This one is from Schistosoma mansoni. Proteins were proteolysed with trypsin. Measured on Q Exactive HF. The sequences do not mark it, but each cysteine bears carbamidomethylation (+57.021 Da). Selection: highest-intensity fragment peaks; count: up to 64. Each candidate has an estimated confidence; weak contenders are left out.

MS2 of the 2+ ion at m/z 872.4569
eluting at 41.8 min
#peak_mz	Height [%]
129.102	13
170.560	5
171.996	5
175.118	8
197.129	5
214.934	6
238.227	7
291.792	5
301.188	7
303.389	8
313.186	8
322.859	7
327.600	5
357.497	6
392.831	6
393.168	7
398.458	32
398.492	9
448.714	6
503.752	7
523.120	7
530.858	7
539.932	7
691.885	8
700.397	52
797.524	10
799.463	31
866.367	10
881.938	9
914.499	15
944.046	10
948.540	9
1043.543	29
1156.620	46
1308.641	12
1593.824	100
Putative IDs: {"SSTPSKLEDVPVESIR": "probable, 90%"}
Mods: none | Chemical formula: C74H126N20O28 | Explained intensity: 36% | Bond coverage: 6 of 15 | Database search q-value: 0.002 | Order not shown by the fragments: S1-K6, P11-I15
Peak assignments:
mz,ion
175.12,y1+
313.19,internal-PSK
700.40,y6+
799.46,y7+
914.50,y8+
1043.54,y9+
1156.62,y10+